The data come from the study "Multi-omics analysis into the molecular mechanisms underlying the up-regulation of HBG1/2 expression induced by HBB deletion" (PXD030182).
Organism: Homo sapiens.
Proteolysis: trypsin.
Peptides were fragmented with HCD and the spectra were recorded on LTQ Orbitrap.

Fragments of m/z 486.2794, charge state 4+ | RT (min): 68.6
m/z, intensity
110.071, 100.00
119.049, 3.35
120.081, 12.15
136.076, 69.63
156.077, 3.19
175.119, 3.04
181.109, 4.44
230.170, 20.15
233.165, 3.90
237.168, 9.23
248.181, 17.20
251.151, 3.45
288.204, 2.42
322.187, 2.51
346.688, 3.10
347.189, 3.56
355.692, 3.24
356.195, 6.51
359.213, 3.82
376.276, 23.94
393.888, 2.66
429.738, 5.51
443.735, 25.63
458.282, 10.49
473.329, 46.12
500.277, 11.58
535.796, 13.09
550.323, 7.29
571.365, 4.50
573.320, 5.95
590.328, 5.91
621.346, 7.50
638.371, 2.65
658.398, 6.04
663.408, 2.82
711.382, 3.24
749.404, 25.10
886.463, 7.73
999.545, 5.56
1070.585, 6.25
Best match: [TMT6plex]-EVYQHLAHYVPK[TMT6plex]
Est. probability: 0.99
Molecular formula: C86[13C]8H142N20[15N]2O22
Theoretical neutral mass: 1941.0878 Da
Error: +0.4 ppm
Matched intensity: 78%
Protein's organism: Homo sapiens
Observed mass: 1941.088 Da
Labelled peaks:
110.071: immonium H
136.076: immonium Y
230.170: intact tag
237.168: y2++
251.151: internal HL
322.187: internal HLA
359.213: b1+
376.276: y1+
443.735: b5++
458.282: b2+
473.329: y2+
500.277: b6++
535.796: b7++
621.346: b3+
749.404: b4+
886.463: b5+
999.545: b6+
1070.585: b7+